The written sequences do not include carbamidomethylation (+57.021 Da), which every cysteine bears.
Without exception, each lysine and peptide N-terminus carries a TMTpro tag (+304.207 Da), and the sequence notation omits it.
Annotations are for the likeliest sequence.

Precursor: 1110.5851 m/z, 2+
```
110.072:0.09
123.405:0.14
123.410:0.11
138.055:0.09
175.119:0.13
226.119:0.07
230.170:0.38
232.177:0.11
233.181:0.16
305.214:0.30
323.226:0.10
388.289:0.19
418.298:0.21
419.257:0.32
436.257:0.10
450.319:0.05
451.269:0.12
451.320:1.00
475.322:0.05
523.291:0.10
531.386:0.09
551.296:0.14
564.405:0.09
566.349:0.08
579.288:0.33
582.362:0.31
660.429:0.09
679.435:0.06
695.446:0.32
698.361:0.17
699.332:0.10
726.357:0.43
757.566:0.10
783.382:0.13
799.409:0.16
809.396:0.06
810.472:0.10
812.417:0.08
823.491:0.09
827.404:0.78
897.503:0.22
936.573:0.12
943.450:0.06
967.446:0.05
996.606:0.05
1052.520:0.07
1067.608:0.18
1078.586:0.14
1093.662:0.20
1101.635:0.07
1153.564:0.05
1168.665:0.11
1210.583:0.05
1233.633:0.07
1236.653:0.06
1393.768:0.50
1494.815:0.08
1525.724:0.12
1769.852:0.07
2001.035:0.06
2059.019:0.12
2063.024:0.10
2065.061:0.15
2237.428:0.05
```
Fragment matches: 451.320 = y1, 827.404 = b4, 1393.768 = y10, 726.357 = b3, 579.288 = b2, 419.257 = b1, 695.446 = y3, 582.362 = y2, 305.214 = intact tag, 897.503 = y5, 1067.608 = y7, 698.361 = a3, 799.409 = a4, 551.296 = a2, 1525.724 = b11, 1168.665 = y8, 810.472 = y4, 1494.815 = y11, 226.119 = internal PQ, 1052.520 = b6, 1769.852 = b13, 809.396 = b4-H2O, 1153.564 = b7, 1210.583 = b8
Rank 1: NCFTPQTGLSDIMK (confidence 0.99)
Mods: only the fixed ones; Molecular formula: C84[13C]14H160N20[15N]4O29S2; Monoisotopic mass: 2219.1576 Da; Intensity explained: 58%; Bonds covered: 12 of 13; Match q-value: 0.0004; From protein: Meiosis-specific coiled-coil domain-containing protein MEIOC (MEIOC, A2RUB1); Protein's organism: Homo sapiens; Measured neutral mass: 2219.156 Da; Stretches of unproven order: P5-Q6

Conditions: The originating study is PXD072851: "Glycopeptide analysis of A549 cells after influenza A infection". Host proteins cross-linked to influenza A haemagglutinin were knocked down by siRNA in A549 cells, and the effect on the host proteome and on haemagglutinin glycosylation after infection was measured. Full proteome and glycopeptide-enriched samples were TMT-labelled, pooled and pre-fractionated before LC-MS/MS; these runs are full-proteome fractions of one TMT set. Conditions of this sample: organism: Homo sapiens; influenza A virus; strain: A549; material: cells; fraction: F13. Cleavage enzyme: trypsin. The peptide ions were fragmented by HCD.